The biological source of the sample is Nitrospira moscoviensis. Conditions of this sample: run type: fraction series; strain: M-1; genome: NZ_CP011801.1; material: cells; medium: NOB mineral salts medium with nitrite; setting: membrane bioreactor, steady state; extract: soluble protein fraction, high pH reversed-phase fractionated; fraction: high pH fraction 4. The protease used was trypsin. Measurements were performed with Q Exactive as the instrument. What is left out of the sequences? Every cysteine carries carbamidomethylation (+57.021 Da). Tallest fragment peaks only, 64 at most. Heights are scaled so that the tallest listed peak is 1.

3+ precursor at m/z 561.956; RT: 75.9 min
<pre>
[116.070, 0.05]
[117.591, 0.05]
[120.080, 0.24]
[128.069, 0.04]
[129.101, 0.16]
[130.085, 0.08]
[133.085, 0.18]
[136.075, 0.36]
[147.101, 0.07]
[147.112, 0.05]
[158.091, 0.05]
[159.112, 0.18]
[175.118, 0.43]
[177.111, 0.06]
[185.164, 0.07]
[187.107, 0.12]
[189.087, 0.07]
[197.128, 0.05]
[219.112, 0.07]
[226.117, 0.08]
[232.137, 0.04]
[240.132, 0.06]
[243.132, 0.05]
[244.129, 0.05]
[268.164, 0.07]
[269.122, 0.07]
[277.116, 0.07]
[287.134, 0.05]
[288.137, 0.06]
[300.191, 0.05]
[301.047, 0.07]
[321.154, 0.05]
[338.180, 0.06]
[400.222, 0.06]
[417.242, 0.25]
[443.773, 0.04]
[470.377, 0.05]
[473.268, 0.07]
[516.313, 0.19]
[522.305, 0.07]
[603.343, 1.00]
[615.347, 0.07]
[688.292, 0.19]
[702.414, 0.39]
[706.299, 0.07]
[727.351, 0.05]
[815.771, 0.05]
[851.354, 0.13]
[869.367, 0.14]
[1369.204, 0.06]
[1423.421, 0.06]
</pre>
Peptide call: EGFEKDYIVSVLER, firm, 99%
Chemical formula: C76H118N18O25
Bonds covered: 7 of 13
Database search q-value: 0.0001
Organism: Nitrospira moscoviensis
Measured neutral mass: 1682.846 Da
Order not shown by the fragments: E1-D6, L12-E13
What each peak is:
603.343  y5
175.118  y1
702.414  y6
136.075  Y immonium
417.242  y3
120.080  F immonium
688.292  b6-H2O
516.313  y4
159.112  internal VS-CO
869.367  b7
851.354  b7-H2O
187.107  internal VS
706.299  b6
277.116  internal FE
400.222  y3-NH3
158.091  y1-NH3
300.191  internal IVS
287.134  y2-NH3
244.129  internal KD
243.132  internal LE